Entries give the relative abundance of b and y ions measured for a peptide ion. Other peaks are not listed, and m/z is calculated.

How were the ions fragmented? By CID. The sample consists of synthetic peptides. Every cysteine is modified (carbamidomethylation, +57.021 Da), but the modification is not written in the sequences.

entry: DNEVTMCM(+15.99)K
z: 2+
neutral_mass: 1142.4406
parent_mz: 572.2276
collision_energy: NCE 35
mz_values: [230.077, 293.113, 294.148, 359.120, 393.171, 454.179, 458.188, 514.714, 559.236, 585.219, 686.267, 690.276, 785.335, 850.307, 914.378, 997.342]
intensity_values: [14, 1, 3, 27, 1, 21, 32, 3, 9, 24, 100, 5, 37, 1, 15, 2]
assignment: ["b2", "y4^2", "y2", "b3", "y6^2", "y3", "b4", "y8^2", "b5", "y4", "y5", "b6", "y6", "b7", "y7", "b8"]

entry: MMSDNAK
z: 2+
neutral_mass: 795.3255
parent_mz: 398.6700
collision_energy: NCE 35
mz_values: [147.113, 218.150, 224.114, 263.088, 332.193, 333.150, 350.120, 447.220, 465.147, 534.252, 579.190, 650.227, 665.292]
intensity_values: [6, 2, 2, 28, 4, 7, 15, 3, 2, 100, 1, 9, 32]
assignment: ["y1", "y2", "y4^2", "b2", "y3", "y6^2", "b3", "y4", "b4", "y5", "b5", "b6", "y6"]

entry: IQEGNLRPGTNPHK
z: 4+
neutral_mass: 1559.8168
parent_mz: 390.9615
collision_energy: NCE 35
mz_values: [147.113, 191.116, 199.443, 218.450, 242.150, 284.172, 302.835, 327.172, 340.530, 371.193, 375.698, 397.551, 406.225, 440.565, 453.749, 454.751, 472.244, 483.252, 483.262, 510.291, 533.786, 542.257, 567.312, 590.807, 595.823, 596.315, 639.333, 653.337, 655.341, 660.344, 724.374, 750.389, 811.442, 965.516, 1066.564]
intensity_values: [15, 10, 5, 2, 60, 9, 5, 5, 8, 28, 36, 10, 15, 48, 44, 14, 64, 100, 100, 23, 28, 9, 15, 13, 13, 8, 1, 1, 1, 4, 2, 13, 1, 1, 1]
assignment: ["y1", "y3^2", "y5^3", "y6^3", "b2", "y2", "y8^3", "y6^2", "y9^3", "b3", "y7^2", "y11^3", "b7^2", "y12^3", "y8^2", "b8^2", "b13^3", "y13^3", "b9^2", "y9^2", "b10^2", "b5", "y10^2", "b11^2", "y11^2", "y5", "b12^2", "y6", "b6", "y12^2", "y13^2", "y7", "b7", "b9", "b10"]

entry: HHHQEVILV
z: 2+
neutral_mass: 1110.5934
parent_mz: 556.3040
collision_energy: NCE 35
mz_values: [231.170, 270.625, 275.125, 335.146, 344.254, 384.680, 412.184, 419.245, 441.222, 443.323, 487.775, 497.764, 540.243, 572.365, 669.285, 700.424, 768.354, 837.483, 881.438, 974.542, 994.522]
intensity_values: [8, 1, 2, 1, 2, 15, 1, 1, 64, 1, 1, 100, 1, 1, 1, 1, 7, 2, 17, 1, 1]
assignment: ["y2", "b4^2", "b2", "b5^2", "y3", "b6^2", "b3", "y7^2", "b7^2", "y4", "y8^2", "b8^2", "b4", "y5", "b5", "y6", "b6", "y7", "b7", "y8", "b8"]

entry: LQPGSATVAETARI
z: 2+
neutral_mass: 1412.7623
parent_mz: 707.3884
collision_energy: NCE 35
mz_values: [242.150, 288.203, 339.203, 359.240, 380.222, 396.224, 460.288, 466.264, 483.256, 538.291, 554.293, 586.817, 589.330, 641.841, 650.846, 655.341, 660.367, 754.409, 759.436, 825.446, 860.484, 931.521, 954.489, 1018.553, 1055.537, 1075.574, 1126.574, 1172.627, 1282.675]
intensity_values: [5, 1, 1, 1, 1, 1, 2, 1, 1, 1, 1, 100, 2, 10, 3, 1, 4, 2, 1, 1, 2, 1, 1, 1, 1, 1, 1, 31, 1]
assignment: ["b2", "y2", "b3", "y3", "y7^2", "b4", "y4", "y9^2", "b5", "y11^2", "b6", "y12^2", "y5", "b13^2", "y13^2", "b7", "y6", "b8", "y7", "b9", "y8", "y9", "b10", "y10", "b11", "y11", "b12", "y12", "b13"]

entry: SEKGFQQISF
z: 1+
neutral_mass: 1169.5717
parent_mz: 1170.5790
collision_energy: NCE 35
mz_values: [345.177, 366.202, 402.198, 494.261, 549.267, 622.320, 677.325, 769.388, 805.384, 826.409, 918.468, 954.504, 1005.500, 1083.547]
intensity_values: [1, 1, 2, 1, 11, 3, 20, 2, 27, 2, 100, 53, 40, 1]
assignment: ["b3", "y3", "b4", "y4", "b5", "y5", "b6", "y6", "b7", "y7", "b8", "y8", "b9", "y9"]

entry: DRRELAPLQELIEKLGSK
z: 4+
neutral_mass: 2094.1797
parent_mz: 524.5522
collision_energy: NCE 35
mz_values: [147.113, 178.120, 202.629, 214.622, 224.126, 234.145, 247.805, 258.829, 266.676, 272.135, 279.143, 280.156, 291.166, 317.851, 331.198, 335.685, 339.538, 360.537, 371.204, 382.224, 387.740, 404.250, 419.730, 419.919, 428.236, 444.282, 452.270, 476.272, 508.803, 513.643, 532.345, 540.301, 557.279, 572.832, 602.348, 604.823, 621.355, 629.374, 650.365, 660.725, 661.365, 661.388, 670.363, 677.901, 713.419, 717.907, 741.400, 769.961, 774.472, 782.428, 834.483, 838.453, 846.476, 887.556, 951.537, 990.584, 1016.599, 1144.657, 1354.794]
intensity_values: [1, 1, 1, 2, 1, 1, 1, 1, 2, 1, 1, 1, 3, 1, 1, 1, 1, 4, 14, 1, 9, 15, 3, 3, 1, 23, 3, 48, 4, 2, 8, 35, 1, 1, 3, 81, 3, 2, 4, 2, 100, 100, 1, 8, 2, 14, 1, 3, 31, 15, 1, 1, 2, 5, 1, 1, 4, 1, 1]
assignment: ["y1", "y5^3", "y4^2", "b3^2", "b5^3", "y2", "b6^3", "y7^3", "y5^2", "b2", "b4^2", "b7^3", "y3", "b8^3", "y6^2", "b5^2", "y9^3", "b9^3", "b6^2", "y10^3", "y7^2", "y4", "b7^2", "y11^3", "b3", "y8^2", "y12^3", "b8^2", "y9^2", "y14^3", "y5", "b9^2", "b4", "y10^2", "b15^3", "b10^2", "b16^3", "y11^2", "b17^3", "y17^3", "b11^2", "y6", "b5", "y12^2", "y13^2", "b12^2", "b6", "y14^2", "y7", "b13^2", "y15^2", "b7", "b14^2", "y8", "b8", "y17^2", "y9", "y10", "y12"]

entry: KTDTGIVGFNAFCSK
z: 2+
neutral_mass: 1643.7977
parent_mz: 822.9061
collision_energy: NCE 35
mz_values: [230.150, 234.145, 345.177, 358.203, 386.714, 394.175, 446.225, 460.248, 503.246, 515.245, 517.269, 541.244, 552.788, 600.298, 612.281, 616.330, 626.322, 706.337, 708.335, 715.398, 726.324, 749.853, 758.859, 772.420, 873.392, 919.488, 930.414, 1029.482, 1033.531, 1104.568, 1142.566, 1199.588, 1251.637, 1300.635, 1411.667, 1415.662, 1498.699, 1516.710]
intensity_values: [1, 1, 9, 1, 1, 12, 2, 2, 2, 1, 1, 12, 1, 2, 11, 26, 2, 1, 1, 38, 20, 5, 5, 6, 16, 12, 100, 82, 9, 10, 11, 20, 14, 27, 8, 14, 8, 17]
assignment: ["b2", "y2", "b3", "b7^2", "b8^2", "y3", "b4", "b9^2", "b5", "y9^2", "b10^2", "y4", "b11^2", "y11^2", "y5", "b6", "b12^2", "b13^2", "y13^2", "b7", "y6", "b14^2", "y14^2", "b8", "y7", "b9", "y8", "y9", "b10", "b11", "y10", "y11", "b12", "y12", "b13", "y13", "b14", "y14"]

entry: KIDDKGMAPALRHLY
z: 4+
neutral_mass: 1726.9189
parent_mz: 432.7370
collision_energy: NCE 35
mz_values: [179.110, 182.081, 200.783, 216.616, 242.186, 258.154, 263.471, 287.150, 290.505, 295.165, 300.671, 314.184, 319.501, 329.182, 343.180, 351.208, 357.213, 357.864, 376.871, 380.874, 386.727, 394.702, 419.569, 435.253, 457.912, 470.772, 472.240, 478.594, 478.747, 496.254, 514.266, 533.949, 536.292, 564.803, 588.325, 600.335, 628.850, 648.858, 657.357, 686.364, 701.409, 717.388, 743.877, 772.446, 788.397, 859.434, 869.499, 940.536, 956.487, 1027.524]
intensity_values: [1, 7, 1, 1, 1, 1, 1, 1, 1, 7, 1, 1, 1, 1, 1, 1, 18, 5, 3, 1, 1, 2, 12, 2, 100, 16, 3, 16, 16, 12, 1, 29, 3, 15, 1, 3, 1, 1, 1, 1, 1, 4, 1, 1, 1, 1, 1, 1, 1, 1]
assignment: ["b3^2", "y1", "b5^3", "y3^2", "b2", "y6^3", "b7^3", "b8^3", "y7^3", "y2", "b5^2", "y8^3", "b9^3", "b6^2", "b10^3", "y5^2", "b3", "y9^3", "y10^3", "b11^3", "y6^2", "b7^2", "y11^3", "y7^2", "y12^3", "y8^2", "b4", "b13^3", "b9^2", "y13^3", "b10^2", "y14^3", "y9^2", "y10^2", "y4", "b5", "y11^2", "b12^2", "b6", "y12^2", "y5", "b13^2", "y13^2", "y6", "b7", "b8", "y7", "y8", "b9", "b10"]

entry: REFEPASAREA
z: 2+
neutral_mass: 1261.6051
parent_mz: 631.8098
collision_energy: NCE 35
mz_values: [219.098, 267.138, 286.151, 330.161, 351.182, 365.680, 375.199, 409.196, 433.219, 444.714, 446.236, 489.238, 522.765, 533.268, 562.262, 587.286, 604.305, 659.315, 701.358, 730.352, 817.384, 830.400, 888.421, 977.469, 1106.511, 1173.565]
intensity_values: [1, 1, 6, 1, 1, 1, 2, 2, 8, 1, 3, 1, 42, 4, 82, 23, 2, 2, 100, 18, 12, 6, 16, 21, 15, 1]
assignment: ["y2", "y5^2", "b2", "b5^2", "y7^2", "b6^2", "y3", "b7^2", "b3", "b8^2", "y4", "y9^2", "b9^2", "y5", "b4", "b10^2", "y6", "b5", "y7", "b6", "b7", "y8", "b8", "y9", "y10", "b10"]

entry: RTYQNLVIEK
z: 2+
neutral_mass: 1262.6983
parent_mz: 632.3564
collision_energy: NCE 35
mz_values: [258.156, 276.155, 301.200, 332.164, 358.221, 389.239, 421.219, 422.250, 438.240, 488.308, 494.782, 549.278, 554.306, 559.304, 601.392, 663.321, 715.435, 776.405, 843.493, 875.473, 988.557, 1006.557, 1107.604, 1117.600]
intensity_values: [22, 15, 1, 3, 1, 38, 2, 1, 8, 9, 2, 6, 1, 1, 4, 20, 2, 37, 1, 100, 77, 1, 4, 46]
assignment: ["b2", "y2", "y5^2", "b5^2", "y6^2", "y3", "b3", "y7^2", "b7^2", "y4", "b8^2", "b4", "y9^2", "b9^2", "y5", "b5", "y6", "b6", "y7", "b7", "b8", "y8", "y9", "b9"]

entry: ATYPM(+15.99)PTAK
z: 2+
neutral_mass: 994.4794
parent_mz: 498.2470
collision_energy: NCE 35
mz_values: [147.113, 173.092, 218.150, 282.147, 319.198, 330.673, 336.155, 412.205, 416.250, 433.208, 462.728, 563.286, 580.244, 660.339, 677.296, 778.344, 823.402, 849.381, 924.450]
intensity_values: [2, 6, 1, 1, 3, 5, 2, 100, 3, 1, 10, 2, 3, 47, 1, 1, 19, 14, 1]
assignment: ["y1", "b2", "y2", "y5^2", "y3", "y6^2", "b3", "y7^2", "y4", "b4", "y8^2", "y5", "b5", "y6", "b6", "b7", "y7", "b8", "y8"]

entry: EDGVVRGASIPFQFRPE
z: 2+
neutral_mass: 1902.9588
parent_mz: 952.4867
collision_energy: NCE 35
mz_values: [302.098, 401.167, 401.214, 436.217, 500.235, 517.277, 541.285, 548.283, 596.311, 614.820, 656.336, 676.341, 702.873, 713.358, 752.383, 752.407, 784.395, 801.941, 823.410, 830.434, 830.452, 871.427, 878.960, 887.965, 920.462, 984.511, 1033.547, 1081.564, 1120.579, 1191.616, 1228.632, 1248.637, 1356.691, 1404.738, 1503.759, 1503.807, 1602.875, 1659.860, 1659.897, 1756.913]
intensity_values: [1, 1, 1, 1, 1, 1, 1, 1, 1, 1, 3, 3, 1, 1, 2, 2, 1, 1, 2, 100, 100, 3, 5, 28, 17, 8, 2, 1, 4, 2, 2, 12, 2, 1, 1, 1, 1, 1, 1, 1]
assignment: ["b3", "b4", "y3", "b9^2", "b5", "y8^2", "b11^2", "y4", "y10^2", "b12^2", "b6", "y5", "y12^2", "b7", "b14^2", "y13^2", "b8", "y14^2", "y6", "b15^2", "y15^2", "b9", "b16^2", "y16^2", "y7", "b10", "y8", "b11", "y9", "y10", "b12", "y11", "b13", "y12", "b14", "y13", "y14", "b15", "y15", "b16"]

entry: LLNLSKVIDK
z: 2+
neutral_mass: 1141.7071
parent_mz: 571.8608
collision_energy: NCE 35
mz_values: [227.175, 262.140, 335.218, 341.218, 345.213, 375.224, 401.755, 441.295, 454.302, 458.777, 474.292, 498.808, 515.319, 541.334, 602.387, 669.429, 689.419, 768.498, 802.503, 881.582, 916.546, 996.609, 1029.630]
intensity_values: [16, 14, 1, 31, 1, 12, 1, 3, 8, 100, 16, 2, 50, 5, 13, 4, 65, 17, 30, 23, 93, 34, 2]
assignment: ["b2", "y2", "b6^2", "b3", "y6^2", "y3", "y7^2", "b8^2", "b4", "y8^2", "y4", "b9^2", "y9^2", "b5", "y5", "b6", "y6", "b7", "y7", "b8", "y8", "b9", "y9"]